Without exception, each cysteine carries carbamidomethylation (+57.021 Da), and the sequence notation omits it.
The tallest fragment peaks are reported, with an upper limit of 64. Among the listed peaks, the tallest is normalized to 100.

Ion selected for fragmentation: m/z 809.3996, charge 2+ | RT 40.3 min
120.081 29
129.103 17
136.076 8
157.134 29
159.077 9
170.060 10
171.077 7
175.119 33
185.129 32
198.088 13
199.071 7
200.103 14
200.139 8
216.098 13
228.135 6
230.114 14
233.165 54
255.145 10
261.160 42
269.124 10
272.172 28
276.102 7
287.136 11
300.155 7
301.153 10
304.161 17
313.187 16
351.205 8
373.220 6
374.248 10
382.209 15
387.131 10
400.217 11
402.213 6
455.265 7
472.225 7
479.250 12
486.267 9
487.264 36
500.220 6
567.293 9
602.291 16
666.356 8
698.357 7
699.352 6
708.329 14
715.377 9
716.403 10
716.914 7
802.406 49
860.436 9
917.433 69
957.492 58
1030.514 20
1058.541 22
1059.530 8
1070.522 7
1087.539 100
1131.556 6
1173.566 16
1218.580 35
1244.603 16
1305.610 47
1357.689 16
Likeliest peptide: LAQSMGIDSLDNTPR
Estimated probability: 0.99
Calculated mass: 1616.7828 Da | Explained intensity: 56% | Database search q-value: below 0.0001 | Organism: Streptomyces peucetius | Measured neutral mass: 1616.785 Da
Explained peaks: {"y1": 175.119, "y2": 272.172, "y3": 373.220, "y4": 487.264, "y5": 602.291, "y6": 715.377, "y7": 802.406, "y8": 917.433, "y9": 1030.514, "y10": 1087.539, "y11": 1218.580, "y12": 1305.610, "b2": 185.129, "b3": 313.187, "b4": 400.217, "y2-NH3": 255.145, "y10-NH3": 1070.522, "y13-H2O++": 708.329, "b4-H2O": 382.209, "a2": 157.134, "QS-H2O internal": 198.088, "AQ internal": 200.103, "QS internal": 216.098, "AQS-H2O internal": 269.124, "SMG internal": 276.102, "AQS internal": 287.136}
Probable second peptide in the scan: FILADTPGHVQYTR, charge 2, m/z 809.43; its peaks: b2 261.160, y4 567.293, y5 666.356, y7 860.436, y8 957.492, y9 1058.541, y10 1173.566, y11 1244.603, y12 1357.689

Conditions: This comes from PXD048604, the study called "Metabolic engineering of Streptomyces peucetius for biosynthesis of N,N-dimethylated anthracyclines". Sample species: Streptomyces peucetius subsp. caesius. The protein sample was treated with trypsin for digestion. Which instrument and fragmentation? Q Exactive HF and HCD.